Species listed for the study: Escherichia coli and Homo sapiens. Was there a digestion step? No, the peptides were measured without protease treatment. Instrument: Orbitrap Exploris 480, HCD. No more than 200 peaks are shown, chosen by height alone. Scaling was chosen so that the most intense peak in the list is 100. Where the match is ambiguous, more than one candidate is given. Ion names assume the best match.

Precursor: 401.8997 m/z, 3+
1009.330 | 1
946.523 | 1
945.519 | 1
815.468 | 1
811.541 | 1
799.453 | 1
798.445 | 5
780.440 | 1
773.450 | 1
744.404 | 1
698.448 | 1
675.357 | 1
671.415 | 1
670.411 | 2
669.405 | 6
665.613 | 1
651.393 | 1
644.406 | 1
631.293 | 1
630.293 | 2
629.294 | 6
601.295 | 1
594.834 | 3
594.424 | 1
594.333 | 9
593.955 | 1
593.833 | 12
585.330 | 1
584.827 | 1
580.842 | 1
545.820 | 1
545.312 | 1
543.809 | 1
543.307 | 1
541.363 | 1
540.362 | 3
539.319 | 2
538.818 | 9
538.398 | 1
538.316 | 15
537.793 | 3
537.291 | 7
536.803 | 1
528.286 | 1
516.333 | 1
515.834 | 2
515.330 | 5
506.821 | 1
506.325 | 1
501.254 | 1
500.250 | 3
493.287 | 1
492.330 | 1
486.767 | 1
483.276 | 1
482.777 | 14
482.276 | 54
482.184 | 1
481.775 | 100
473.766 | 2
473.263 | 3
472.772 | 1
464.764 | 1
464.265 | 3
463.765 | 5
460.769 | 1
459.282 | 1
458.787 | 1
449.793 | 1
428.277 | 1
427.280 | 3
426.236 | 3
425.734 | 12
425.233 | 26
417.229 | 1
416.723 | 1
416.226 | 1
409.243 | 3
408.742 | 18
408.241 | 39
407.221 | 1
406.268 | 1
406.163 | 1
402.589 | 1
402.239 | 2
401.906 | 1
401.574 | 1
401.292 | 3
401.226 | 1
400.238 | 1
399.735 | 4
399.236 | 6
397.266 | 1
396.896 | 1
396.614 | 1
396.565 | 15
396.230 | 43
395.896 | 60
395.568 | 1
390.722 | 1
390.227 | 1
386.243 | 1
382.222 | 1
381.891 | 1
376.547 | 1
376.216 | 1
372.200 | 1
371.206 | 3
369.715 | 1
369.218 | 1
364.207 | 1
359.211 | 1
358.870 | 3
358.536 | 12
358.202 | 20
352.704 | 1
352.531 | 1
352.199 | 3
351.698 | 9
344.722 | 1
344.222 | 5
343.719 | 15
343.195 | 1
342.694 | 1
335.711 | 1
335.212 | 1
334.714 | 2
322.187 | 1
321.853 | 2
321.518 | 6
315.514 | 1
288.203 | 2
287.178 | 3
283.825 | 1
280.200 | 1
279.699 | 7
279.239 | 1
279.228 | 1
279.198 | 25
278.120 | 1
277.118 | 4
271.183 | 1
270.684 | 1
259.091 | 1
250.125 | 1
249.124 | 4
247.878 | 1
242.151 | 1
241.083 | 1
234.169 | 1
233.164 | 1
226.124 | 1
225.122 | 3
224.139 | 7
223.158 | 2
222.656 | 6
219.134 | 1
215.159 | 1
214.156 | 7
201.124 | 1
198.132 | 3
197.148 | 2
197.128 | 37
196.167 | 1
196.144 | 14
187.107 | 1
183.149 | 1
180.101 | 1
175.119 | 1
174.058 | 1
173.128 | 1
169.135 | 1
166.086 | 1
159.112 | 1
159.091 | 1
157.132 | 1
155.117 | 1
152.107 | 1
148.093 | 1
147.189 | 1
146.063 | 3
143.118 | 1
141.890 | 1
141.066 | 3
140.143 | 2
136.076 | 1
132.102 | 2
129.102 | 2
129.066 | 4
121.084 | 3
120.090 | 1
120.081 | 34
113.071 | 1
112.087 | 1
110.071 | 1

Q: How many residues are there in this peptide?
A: A total of 9 residues.

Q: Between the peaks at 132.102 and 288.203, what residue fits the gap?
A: Gap of 156.101 observed, consistent with residue mass 156.101 for arginine (R).

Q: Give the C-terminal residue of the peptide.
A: Leucine or isoleucine (L/I)

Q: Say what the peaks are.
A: y1 at 132.102; y2 at 288.203; y3 2+ at 222.656; y4 2+ at 279.198; y5 2+ at 343.719; y6 at 815.468; y6 2+ at 408.241; y7 2+ at 481.775; y7 3+ at 321.518; y8 2+ at 538.316; y8 3+ at 359.211; b2 at 242.151; b8 2+ at 536.803; y3-NH3 at 427.280; y4-NH3 at 540.362; y4-NH3 2+ at 270.684; y5-NH3 at 669.405; y5-H2O 2+ at 334.714; y6-NH3 at 798.445; y6-H2O 2+ at 399.236; y7-NH3 at 945.519; y7-H2O 2+ at 472.772; y7-NH3 2+ at 473.263; b2-H2O at 224.139; b2-NH3 at 225.122; b3-H2O at 371.206; b4-H2O at 500.250; b5-H2O at 629.294; b8-NH3 2+ at 528.286; a2 at 214.156; p-H2O 3+ at 395.896; int EE-H2O at 241.083; int FE-CO at 249.124; int EE at 259.091; int FE at 277.118; int FEE at 406.163; immonium R-NH3 at 112.087; immonium F at 120.081; immonium F iso1 at 121.084; a2 iso1 at 215.159; y3 2+ iso1 at 223.158; b2-NH3 iso1 at 226.124; int FE-CO iso1 at 250.125; y4-NH3 2+ iso1 at 271.183; int FE iso1 at 278.120; y4 2+ iso1 at 279.699; y4 2+ iso2 at 280.200; y7 3+ iso1 at 321.853; y7 3+ iso2 at 322.187; y5 2+ iso1 at 344.222; y5 2+ iso2 at 344.722; p-H2O 3+ iso1 at 396.230; p-H2O 3+ iso2 at 396.565; p-H2O 3+ iso3 at 396.896; y6-H2O 2+ iso1 at 399.735; y6-H2O 2+ iso2 at 400.238; y6 2+ iso1 at 408.742; y6 2+ iso2 at 409.243; y7-NH3 2+ iso1 at 473.766; y7 2+ iso1 at 482.276; y7 2+ iso2 at 482.777; y7 2+ iso3 at 483.276; b4-H2O iso1 at 501.254; y8 2+ iso1 at 538.818; y8 2+ iso2 at 539.319; y4-NH3 iso1 at 541.363; b5-H2O iso1 at 630.293; b5-H2O iso2 at 631.293; y5-NH3 iso1 at 670.411; y5-NH3 iso2 at 671.415; y6-NH3 iso1 at 799.453; y7-NH3 iso1 at 946.523

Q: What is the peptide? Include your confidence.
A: QLFEELRRL
Probability correct: 99%